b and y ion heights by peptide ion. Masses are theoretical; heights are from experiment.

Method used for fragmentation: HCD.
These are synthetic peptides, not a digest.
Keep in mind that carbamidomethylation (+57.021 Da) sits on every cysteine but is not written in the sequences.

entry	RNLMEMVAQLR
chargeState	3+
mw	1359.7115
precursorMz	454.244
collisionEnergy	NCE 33
mass/charge  I(rel)  Annotation
175.119  17  y1
271.151  5  b2
288.203  7  y2
293.687  1  y5++
322.663  1  b5++
384.235  30  b3
416.262  19  y3
487.299  100  y4
515.276  25  b4
586.367  48  y5
644.318  89  b5
717.408  21  y6
775.359  39  b6
846.450  15  y7
874.427  2  b7
$$$$

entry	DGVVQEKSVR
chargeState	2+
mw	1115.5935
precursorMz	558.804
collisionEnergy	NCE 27
mass/charge  I(rel)  Annotation
173.056  5  b2
175.119  13  y1
272.124  80  b3
274.187  3  y2
361.219  18  y3
371.193  17  b4
373.711  11  y6++
423.246  96  y7++
472.780  18  y8++
489.314  25  y4
499.251  4  b5
501.291  100  y9++
618.357  38  y5
628.294  7  b6
746.416  83  y6
756.389  1  b7
843.421  2  b8
845.484  62  y7
942.489  3  b9
$$$$

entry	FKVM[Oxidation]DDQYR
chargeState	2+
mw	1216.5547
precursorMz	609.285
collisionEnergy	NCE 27
mass/charge  I(rel)  Annotation
175.119  7  y1
276.171  64  b2
338.182  4  y2
375.239  28  b3
422.169  1  y6++
466.241  21  y3
471.703  10  y7++
522.274  5  b4
535.750  52  y8++
581.268  22  y4
637.301  10  b5
696.295  22  y5
752.328  9  b6
843.330  49  y6
880.387  2  b7
942.399  100  y7
1043.450  2  b8
1070.494  1  y8
$$$$

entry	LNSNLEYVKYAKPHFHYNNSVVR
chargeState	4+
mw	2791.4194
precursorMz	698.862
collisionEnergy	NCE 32
mass/charge  I(rel)  Annotation
175.119  20  y1
228.134  41  b2
315.166  13  b3
494.752  15  y8++
685.342  57  y11++
708.038  19  y17+++
749.389  14  y12++
751.052  18  y18+++
784.908  26  y13++
826.761  16  y20+++
851.437  50  y7
855.771  100  y21+++
866.439  63  y14++
893.786  56  y22+++
930.487  39  y15++
988.496  32  y8
1126.074  21  y18++
1135.564  18  y9
1369.676  12  y11
$$$$

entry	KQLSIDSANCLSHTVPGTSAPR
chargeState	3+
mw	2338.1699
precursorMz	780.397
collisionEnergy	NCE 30
mass/charge  I(rel)  Annotation
175.119  9  y1
257.161  8  b2
272.172  8  y2
370.245  10  b3
430.241  3  y4
457.277  5  b4
511.773  8  y10++
555.289  2  y11++
559.269  3  b10++
570.361  4  b5
588.310  3  y6
685.363  100  y7
727.856  6  b13++
748.867  7  y14++
778.380  11  b14++
784.431  19  y8
827.902  21  y16++
827.914  21  b15++
885.479  28  y9
941.957  8  y18++
957.500  3  b9
985.473  23  y19++
1022.538  7  y10
1042.016  26  y20++
1106.045  8  y21++
1109.570  14  y11
1317.647  3  b12
$$$$

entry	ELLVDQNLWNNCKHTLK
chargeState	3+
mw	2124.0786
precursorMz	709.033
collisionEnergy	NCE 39
mass/charge  I(rel)  Annotation
147.113  97  y1
243.134  100  b2
260.197  24  y2
361.245  39  y3
498.303  36  y4
1014.515  39  y8
1200.594  33  y9
$$$$

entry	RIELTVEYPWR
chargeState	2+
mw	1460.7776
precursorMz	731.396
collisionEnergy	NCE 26
mass/charge  I(rel)  Annotation
175.119  43  y1
458.251  13  y3
621.314  100  y4
841.478  71  b7
1004.541  50  b8
1063.557  14  y8
1287.673  21  b10
1305.684  18  y10
$$$$